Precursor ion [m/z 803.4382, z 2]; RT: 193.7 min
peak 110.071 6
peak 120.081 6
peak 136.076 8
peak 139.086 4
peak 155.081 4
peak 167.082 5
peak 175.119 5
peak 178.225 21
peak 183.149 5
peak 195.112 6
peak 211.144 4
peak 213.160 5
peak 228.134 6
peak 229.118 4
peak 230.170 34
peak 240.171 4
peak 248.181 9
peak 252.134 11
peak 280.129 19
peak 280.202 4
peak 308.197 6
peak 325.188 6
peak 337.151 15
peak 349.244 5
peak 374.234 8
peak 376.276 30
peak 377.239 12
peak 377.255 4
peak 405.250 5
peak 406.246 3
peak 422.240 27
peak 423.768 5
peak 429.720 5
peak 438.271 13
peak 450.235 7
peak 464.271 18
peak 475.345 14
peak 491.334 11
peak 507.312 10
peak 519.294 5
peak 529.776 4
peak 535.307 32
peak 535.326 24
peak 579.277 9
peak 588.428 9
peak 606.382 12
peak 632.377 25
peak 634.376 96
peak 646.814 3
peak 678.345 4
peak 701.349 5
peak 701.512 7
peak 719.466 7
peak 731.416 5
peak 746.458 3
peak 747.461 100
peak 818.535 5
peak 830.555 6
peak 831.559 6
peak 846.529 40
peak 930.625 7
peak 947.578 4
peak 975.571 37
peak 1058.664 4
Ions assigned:
mz,ion
376.276,y1 +K(tmt)
475.345,y2 +V
588.428,y3 +L
701.512,y4 +L
830.555,y5 +E
1058.664,y7 +EV
606.382,y9-NH3++
280.129,b3-H3PO4
337.151,b4-H3PO4
450.235,b5-H3PO4
579.277,b6-H3PO4
678.345,b7-H3PO4
230.170,cleaved tag
831.559,y5 iso1
Candidate: (ac)-AS(ph)PGIEVELLVK(tmt) [99%]
Elemental formula: C67[13C]4H122N14[15N]O24P
Theoretical neutral mass: 1604.8629 Da
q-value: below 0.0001
Species: Mus musculus
Neutral mass: 1604.862 Da
Stretches of unproven order: A1-I5, E6-V7

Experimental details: The sample was obtained from Mus musculus. The sample: strain: mouse embryonic fibroblasts; material: cells; medium: 25 mM glucose medium; extract: Fe-NTA phosphopeptide enrichment; mixed genotypes: IRE1 knockout and IRE1 knockout with IRE1-HA re-expression. Proteolysis was carried out with trypsin. Recorded with HCD fragmentation (instrument: Orbitrap Fusion Lumos).